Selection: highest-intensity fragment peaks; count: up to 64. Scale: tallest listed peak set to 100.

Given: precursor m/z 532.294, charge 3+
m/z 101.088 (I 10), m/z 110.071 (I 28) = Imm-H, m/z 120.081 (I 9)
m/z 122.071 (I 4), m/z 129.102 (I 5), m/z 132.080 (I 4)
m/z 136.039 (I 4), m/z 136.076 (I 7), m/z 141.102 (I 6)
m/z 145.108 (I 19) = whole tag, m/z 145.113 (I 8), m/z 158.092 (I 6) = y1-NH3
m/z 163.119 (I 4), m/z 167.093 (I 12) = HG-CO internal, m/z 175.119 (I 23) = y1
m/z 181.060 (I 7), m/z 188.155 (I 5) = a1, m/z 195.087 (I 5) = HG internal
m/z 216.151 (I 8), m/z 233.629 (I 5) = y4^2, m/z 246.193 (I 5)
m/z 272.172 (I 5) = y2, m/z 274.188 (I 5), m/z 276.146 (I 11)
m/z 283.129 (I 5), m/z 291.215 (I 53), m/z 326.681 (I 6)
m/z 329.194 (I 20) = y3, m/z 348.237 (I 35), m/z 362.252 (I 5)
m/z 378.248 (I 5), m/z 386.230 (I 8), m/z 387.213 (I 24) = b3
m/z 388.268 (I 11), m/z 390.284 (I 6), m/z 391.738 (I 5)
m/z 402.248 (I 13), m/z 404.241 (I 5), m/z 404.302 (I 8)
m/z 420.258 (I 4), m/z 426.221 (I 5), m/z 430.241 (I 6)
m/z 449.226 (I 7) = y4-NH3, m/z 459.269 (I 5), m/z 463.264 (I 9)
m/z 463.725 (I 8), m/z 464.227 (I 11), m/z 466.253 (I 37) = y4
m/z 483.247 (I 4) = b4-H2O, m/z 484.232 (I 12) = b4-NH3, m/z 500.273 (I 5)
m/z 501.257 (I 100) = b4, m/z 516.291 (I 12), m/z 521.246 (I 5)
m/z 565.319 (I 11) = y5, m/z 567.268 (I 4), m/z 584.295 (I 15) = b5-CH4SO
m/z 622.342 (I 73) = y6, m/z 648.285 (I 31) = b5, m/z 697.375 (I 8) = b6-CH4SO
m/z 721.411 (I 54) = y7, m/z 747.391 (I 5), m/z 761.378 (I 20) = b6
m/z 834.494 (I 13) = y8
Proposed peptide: (itraq4)-AGNNM(ox)LLVGVHGPR
Estimated confidence: 0.99
Chemical formula: C65[13C]3H115N22[15N]O19S
Matched intensity: 62%
Backbone bonds with an ion: 11 of 13
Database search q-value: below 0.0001
From protein: Filamin-A (FLNA, P21333)
Observed mass: 1593.860 Da

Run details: The biological material was derived from Homo sapiens. Sample conditions: material: brain vessel tissue; groups in itraq mix: control and three intracranial aneurysm subgroups (pooled). Enzyme: trypsin. Instrument: LTQ Orbitrap, HCD.